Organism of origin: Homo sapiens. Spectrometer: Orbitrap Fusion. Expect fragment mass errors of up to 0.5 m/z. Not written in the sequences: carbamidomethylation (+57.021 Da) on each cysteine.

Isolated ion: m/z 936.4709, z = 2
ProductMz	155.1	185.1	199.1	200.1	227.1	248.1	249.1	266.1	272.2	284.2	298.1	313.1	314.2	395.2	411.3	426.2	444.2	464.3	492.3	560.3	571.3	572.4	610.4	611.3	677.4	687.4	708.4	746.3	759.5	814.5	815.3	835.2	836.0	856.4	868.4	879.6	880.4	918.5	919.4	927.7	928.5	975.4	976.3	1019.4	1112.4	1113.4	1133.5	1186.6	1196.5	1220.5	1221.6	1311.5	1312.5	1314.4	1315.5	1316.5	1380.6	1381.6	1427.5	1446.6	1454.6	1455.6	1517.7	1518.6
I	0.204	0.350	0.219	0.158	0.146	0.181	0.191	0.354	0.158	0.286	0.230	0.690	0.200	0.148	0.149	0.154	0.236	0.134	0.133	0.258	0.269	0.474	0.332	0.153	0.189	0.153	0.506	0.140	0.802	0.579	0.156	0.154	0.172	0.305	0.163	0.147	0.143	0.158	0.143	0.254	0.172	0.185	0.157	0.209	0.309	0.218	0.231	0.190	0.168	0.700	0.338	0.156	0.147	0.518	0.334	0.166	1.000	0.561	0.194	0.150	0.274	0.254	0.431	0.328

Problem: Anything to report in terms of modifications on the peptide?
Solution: Yes. Modification list: a heavy SILAC label on R15.

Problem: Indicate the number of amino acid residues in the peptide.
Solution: A total of 15 residues.

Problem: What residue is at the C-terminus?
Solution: That is arginine (R).

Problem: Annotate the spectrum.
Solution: 185.1 is y1, 298.1 is y2, 411.3 is y3, 856.4 is y7, 1019.4 is y8, 1133.5 is y9, 1220.5 is y10, 1380.6 is y11, 1517.7 is y12, 759.5 is y12 2+, 880.4 is y14 2+, 227.1 is b2, 492.3 is b4, 814.5 is y13-H2O 2+, 1314.4 is b11-H2O, 199.1 is a2, 464.3 is a4, 927.7 is parent-H2O 2+, 1221.6 is y10 iso1, 1315.5 is b11-H2O iso1, 1381.6 is y11 iso1, 1518.6 is y12 iso1

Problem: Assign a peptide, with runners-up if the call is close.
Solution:
1. IIQHCSNYSTQELLR[+10.0083] (99%)